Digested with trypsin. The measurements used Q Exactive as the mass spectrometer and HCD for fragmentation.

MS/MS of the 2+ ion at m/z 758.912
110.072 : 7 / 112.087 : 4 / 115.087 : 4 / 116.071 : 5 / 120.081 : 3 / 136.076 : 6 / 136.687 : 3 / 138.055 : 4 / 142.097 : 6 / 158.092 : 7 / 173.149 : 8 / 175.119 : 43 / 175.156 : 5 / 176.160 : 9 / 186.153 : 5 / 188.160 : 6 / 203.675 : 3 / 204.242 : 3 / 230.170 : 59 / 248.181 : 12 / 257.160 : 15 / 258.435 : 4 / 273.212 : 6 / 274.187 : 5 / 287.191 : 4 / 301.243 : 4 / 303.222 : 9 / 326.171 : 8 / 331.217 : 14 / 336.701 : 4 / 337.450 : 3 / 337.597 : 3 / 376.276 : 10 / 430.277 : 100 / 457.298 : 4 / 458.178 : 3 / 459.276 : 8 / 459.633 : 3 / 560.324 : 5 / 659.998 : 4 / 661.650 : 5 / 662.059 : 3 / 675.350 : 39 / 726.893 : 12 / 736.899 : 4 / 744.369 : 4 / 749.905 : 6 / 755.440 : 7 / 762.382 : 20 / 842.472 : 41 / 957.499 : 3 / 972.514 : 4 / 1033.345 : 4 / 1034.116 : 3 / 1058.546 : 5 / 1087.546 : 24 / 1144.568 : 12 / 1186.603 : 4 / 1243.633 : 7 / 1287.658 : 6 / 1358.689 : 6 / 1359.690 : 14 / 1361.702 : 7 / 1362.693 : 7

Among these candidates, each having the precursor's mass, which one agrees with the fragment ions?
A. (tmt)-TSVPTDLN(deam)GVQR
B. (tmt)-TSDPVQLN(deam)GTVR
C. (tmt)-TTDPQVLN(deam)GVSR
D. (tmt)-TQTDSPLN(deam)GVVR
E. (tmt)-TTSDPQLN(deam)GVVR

The answer is D, (tmt)-TQTDSPLN(deam)GVVR.

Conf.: 99%
Labelled peaks:
* 112.087 = Imm-R-NH3
* 158.092 = y1-NH3
* 175.119 = y1
* 230.170 = tag ion
* 257.160 = y2-NH3
* 274.187 = y2
* 303.222 = a1
* 326.171 = int(PLN(deam))
* 331.217 = b1
* 430.277 = y4
* 459.276 = b2
* 560.324 = b3
* 675.350 = b4
* 744.369 = b5-H2O
* 749.905 = p-H2O^2+
* 755.440 = y7
* 762.382 = b5
* 842.472 = y8
* 957.499 = y9
* 972.514 = b7
* 1058.546 = y10
* 1087.546 = b8
* 1144.568 = b9
* 1186.603 = y11
* 1243.633 = b10